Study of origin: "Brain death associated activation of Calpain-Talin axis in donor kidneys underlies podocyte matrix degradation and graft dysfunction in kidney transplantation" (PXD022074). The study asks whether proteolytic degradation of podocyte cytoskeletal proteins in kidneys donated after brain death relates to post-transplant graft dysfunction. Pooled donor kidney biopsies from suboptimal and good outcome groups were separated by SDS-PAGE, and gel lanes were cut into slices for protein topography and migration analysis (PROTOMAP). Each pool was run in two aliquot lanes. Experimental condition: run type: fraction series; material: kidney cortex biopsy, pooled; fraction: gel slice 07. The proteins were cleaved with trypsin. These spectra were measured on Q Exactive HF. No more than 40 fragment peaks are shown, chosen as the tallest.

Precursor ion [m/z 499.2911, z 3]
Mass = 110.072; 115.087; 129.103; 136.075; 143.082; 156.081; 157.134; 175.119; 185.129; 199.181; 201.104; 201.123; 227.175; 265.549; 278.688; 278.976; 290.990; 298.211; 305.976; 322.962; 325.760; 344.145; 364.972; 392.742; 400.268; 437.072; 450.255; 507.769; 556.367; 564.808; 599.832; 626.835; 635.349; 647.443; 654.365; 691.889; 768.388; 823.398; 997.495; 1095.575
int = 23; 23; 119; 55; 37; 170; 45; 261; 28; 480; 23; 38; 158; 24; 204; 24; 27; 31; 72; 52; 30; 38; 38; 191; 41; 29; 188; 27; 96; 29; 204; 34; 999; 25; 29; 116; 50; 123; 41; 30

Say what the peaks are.
  175.119 y1 +R
  400.268 y3 +PK
  556.367 y4 +R
  278.688 y4^2
  392.742 y6^2 +ID
  450.255 y7^2 +D
  507.769 y8^2 +D
  599.832 y10^2 +AI
  635.349 y11^2 +A
  691.889 y12^2 +L
  227.175 b2 +LL
  298.211 b3 +A
  654.365 y5-NH3
  626.835 y11-NH3^2
  199.181 a2
  115.087 AA-CO internal
  143.082 AA internal
  157.134 LA-CO internal
  185.129 LA internal
  344.145 IDD internal

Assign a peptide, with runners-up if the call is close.
LLAAIDDIDRPKR
P(correct): 99%
Lower-ranked matches: -

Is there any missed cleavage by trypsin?
Missed after K12; count 1.